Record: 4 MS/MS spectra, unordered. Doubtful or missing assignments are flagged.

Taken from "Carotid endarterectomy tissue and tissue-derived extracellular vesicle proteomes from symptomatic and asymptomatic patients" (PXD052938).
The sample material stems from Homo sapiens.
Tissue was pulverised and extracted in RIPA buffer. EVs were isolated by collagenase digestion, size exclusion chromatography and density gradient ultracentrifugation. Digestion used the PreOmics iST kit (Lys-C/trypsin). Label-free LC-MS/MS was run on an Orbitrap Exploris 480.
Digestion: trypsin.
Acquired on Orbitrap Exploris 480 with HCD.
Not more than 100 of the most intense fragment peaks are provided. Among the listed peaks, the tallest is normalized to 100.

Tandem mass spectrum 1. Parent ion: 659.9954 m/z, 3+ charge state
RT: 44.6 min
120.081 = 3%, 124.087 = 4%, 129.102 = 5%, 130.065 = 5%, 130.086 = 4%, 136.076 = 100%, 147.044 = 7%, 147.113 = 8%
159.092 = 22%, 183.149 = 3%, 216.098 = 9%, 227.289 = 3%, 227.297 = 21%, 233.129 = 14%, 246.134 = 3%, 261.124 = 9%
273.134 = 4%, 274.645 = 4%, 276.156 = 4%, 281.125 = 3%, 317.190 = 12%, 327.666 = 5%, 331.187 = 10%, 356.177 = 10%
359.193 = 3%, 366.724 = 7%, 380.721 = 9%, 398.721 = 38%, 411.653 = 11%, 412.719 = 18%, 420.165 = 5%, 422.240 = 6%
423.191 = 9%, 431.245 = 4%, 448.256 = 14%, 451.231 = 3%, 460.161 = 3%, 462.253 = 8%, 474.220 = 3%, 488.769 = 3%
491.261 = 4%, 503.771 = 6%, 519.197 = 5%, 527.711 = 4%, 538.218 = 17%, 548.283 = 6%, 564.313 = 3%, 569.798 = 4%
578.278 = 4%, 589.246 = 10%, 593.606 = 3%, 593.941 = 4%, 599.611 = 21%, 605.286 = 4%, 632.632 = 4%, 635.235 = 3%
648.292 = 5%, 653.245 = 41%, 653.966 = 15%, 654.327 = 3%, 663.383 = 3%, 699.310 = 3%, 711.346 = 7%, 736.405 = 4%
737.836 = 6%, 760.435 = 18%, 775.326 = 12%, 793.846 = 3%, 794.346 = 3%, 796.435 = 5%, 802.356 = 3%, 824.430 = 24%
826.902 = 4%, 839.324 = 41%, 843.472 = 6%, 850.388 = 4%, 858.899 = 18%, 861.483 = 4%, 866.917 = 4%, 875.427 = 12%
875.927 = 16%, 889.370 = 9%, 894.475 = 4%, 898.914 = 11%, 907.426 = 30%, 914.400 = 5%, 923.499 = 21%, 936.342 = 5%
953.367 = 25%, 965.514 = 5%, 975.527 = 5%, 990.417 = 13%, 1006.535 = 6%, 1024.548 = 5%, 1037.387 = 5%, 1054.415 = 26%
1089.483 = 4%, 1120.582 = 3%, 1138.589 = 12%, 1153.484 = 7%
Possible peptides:
- GHVFEESQVAGTPM[Oxidation]FVVK (speculative, 30%)
Fragment matches: b17-H2O++ 907.426, y1+ 147.113, b8+ 914.400, y9+ 965.514, y1-H2O+ 129.102, y8+ 894.475, y1-NH3+ 130.086, y6+ 736.405, b6+ 699.310, prec-NH3+++ 654.327, imm F 120.081

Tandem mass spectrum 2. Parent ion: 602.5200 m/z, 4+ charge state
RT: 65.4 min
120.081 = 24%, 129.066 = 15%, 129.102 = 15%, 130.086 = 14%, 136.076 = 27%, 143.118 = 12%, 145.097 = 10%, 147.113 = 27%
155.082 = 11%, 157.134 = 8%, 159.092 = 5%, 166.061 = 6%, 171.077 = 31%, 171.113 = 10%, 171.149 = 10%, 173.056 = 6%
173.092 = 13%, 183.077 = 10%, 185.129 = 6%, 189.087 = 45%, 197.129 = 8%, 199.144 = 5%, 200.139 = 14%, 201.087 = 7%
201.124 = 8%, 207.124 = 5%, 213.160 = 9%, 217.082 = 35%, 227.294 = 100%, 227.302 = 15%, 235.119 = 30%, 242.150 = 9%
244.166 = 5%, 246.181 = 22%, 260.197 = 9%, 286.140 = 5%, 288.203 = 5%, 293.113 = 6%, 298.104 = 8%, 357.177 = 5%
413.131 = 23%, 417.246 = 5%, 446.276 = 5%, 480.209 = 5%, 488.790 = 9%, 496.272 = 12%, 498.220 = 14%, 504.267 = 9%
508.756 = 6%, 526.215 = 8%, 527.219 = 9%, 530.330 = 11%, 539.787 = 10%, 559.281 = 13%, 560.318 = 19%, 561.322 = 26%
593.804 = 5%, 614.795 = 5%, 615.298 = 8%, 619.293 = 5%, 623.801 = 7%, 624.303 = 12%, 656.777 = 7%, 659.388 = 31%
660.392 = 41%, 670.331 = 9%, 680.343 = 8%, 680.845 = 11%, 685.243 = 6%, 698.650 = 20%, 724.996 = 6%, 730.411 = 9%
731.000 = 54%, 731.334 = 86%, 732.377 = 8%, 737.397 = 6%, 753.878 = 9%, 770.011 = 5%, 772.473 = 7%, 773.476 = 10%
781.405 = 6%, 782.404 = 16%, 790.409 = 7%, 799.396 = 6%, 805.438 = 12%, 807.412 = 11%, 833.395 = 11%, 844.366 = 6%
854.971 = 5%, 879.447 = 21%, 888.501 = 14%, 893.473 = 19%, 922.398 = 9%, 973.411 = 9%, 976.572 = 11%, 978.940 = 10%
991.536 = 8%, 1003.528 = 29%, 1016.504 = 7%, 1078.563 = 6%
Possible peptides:
- TDPHLC[Cysteinyl]DFLETHFLDEEVK (good, 85%)
Mods: cysteinylation on C6; Precursor error: +0.0 ppm; Share of listed intensity explained: 34%; Cleavages seen: 15 of 18; Residues the ladder does not order: T1-D2, C6-D7
Fragment matches: y17+++ 13C 731.334, y17+++ 731.000, a2+ 189.087, b2+ 217.082, y1+ 147.113, imm F 120.081, y2+ 246.181, y7+ 879.447, y16+++ 698.650, y1-H2O+ 129.102, y1-NH3+ 130.086, y9++ 559.281, y11++ 13C 680.845, y15++ 978.940, y12++ 753.878, y14++ 922.398, y4+ 504.267, y6+ 732.377, y11++ 680.343, y10++ 623.801, y8+ 1016.504, int. PHLC[Cysteinyl]D 685.243, y8++ 508.756, a3+ 286.140, y5+ 619.293, y10-H2O++ 614.795

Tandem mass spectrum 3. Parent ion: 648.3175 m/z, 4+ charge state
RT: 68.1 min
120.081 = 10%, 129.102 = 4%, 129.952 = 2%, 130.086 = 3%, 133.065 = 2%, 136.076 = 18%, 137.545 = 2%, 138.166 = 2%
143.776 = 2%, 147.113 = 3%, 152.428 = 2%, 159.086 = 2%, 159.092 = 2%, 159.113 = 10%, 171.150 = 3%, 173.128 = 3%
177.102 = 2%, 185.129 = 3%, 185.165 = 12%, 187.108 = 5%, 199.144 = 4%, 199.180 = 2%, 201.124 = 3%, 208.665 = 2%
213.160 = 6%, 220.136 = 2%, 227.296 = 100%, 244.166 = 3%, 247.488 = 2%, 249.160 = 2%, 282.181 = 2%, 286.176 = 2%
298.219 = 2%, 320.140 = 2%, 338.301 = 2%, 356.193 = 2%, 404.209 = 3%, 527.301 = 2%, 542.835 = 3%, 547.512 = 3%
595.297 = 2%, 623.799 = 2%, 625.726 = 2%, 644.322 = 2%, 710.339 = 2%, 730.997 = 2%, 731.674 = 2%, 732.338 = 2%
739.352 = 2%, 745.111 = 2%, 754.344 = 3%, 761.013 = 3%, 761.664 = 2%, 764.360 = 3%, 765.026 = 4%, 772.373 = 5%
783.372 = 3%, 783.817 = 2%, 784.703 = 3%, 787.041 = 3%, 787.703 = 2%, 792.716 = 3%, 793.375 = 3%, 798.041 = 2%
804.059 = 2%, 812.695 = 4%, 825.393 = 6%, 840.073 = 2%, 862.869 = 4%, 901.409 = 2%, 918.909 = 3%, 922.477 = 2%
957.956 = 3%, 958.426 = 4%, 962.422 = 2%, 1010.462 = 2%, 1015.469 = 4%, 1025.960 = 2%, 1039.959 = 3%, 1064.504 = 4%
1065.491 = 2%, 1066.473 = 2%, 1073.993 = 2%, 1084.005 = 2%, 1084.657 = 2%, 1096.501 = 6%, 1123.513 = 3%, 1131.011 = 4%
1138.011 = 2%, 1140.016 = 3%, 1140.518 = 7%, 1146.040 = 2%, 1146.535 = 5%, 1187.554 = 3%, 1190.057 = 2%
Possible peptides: unknown

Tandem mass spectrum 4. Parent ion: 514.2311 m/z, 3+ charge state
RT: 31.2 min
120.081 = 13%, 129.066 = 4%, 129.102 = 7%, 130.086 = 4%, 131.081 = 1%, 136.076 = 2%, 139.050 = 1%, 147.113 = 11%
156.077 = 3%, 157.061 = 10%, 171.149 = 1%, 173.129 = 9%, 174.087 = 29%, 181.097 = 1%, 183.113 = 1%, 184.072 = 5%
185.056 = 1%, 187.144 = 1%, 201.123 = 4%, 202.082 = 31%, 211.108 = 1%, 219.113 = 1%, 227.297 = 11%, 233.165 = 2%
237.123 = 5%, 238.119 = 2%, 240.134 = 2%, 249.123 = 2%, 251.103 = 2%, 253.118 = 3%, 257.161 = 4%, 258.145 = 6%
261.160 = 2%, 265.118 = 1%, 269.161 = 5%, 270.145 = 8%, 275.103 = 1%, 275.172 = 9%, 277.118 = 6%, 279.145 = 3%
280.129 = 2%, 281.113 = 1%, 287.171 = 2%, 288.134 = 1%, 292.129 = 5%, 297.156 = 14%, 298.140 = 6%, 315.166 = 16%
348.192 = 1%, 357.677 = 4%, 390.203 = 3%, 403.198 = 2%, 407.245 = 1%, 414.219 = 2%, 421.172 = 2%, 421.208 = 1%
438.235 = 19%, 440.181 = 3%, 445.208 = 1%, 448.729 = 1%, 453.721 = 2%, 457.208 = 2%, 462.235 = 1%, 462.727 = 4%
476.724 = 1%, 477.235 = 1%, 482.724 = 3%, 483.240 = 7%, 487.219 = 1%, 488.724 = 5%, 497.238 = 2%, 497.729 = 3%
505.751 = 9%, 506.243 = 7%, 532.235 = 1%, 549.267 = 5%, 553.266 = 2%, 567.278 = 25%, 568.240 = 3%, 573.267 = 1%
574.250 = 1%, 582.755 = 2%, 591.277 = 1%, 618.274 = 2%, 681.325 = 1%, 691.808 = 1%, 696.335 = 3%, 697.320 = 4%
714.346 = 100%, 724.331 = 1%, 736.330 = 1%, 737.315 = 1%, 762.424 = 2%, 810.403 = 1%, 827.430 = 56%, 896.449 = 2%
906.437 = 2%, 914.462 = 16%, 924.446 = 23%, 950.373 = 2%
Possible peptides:
- GTFATLSELHC[Cysteinyl]DK (speculative, 35%)
Fragment matches: imm F 120.081, y1+ 147.113, y1-H2O+ 129.102, y1-NH3+ 130.086, y9++ 582.755, y7+ 950.373, y10++ 618.274, a2+ 131.081, b3-H2O+ 288.134, y8++ 532.235, y11++ 691.808